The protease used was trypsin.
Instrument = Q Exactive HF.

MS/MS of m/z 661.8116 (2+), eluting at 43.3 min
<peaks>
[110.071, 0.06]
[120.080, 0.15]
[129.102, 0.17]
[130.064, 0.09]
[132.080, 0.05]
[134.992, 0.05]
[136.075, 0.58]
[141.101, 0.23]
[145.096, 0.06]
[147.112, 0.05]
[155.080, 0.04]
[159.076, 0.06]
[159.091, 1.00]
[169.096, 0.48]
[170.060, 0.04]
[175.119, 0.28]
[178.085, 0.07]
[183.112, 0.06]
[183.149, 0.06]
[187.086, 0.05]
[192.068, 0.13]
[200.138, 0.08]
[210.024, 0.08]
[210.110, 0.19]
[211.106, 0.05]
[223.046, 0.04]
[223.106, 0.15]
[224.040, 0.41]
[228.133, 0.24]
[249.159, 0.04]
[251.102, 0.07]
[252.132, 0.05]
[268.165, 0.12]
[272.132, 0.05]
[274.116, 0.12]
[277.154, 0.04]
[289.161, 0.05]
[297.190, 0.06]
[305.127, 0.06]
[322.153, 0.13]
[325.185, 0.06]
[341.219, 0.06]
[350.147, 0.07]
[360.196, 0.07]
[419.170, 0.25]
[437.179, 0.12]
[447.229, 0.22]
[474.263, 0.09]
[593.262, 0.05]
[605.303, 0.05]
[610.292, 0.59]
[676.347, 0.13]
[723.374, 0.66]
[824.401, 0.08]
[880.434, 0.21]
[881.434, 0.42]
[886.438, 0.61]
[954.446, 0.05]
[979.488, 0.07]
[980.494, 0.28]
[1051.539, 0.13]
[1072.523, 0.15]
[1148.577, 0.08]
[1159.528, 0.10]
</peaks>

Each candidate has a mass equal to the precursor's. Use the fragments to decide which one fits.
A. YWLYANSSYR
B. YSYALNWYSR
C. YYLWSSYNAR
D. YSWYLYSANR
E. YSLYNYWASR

Answer D: YSWYLYSANR.

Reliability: very high
Annotation: 159.091: Imm-W; 723.374: y6; 886.438: y7; 610.292: y5; 136.075: Imm-Y; 175.119: y1; 419.170: b3-H2O; 447.229: y4; 1072.523: y8; 223.106: a2; 322.153: WY-CO internal; 437.179: b3; 274.116: SW internal; 350.147: WY internal; 251.102: b2; 360.196: y3; 159.076: SA internal; 272.132: y2-NH3; 593.262: y5-NH3; 289.161: y2; 277.154: YL internal; 249.159: YL-CO internal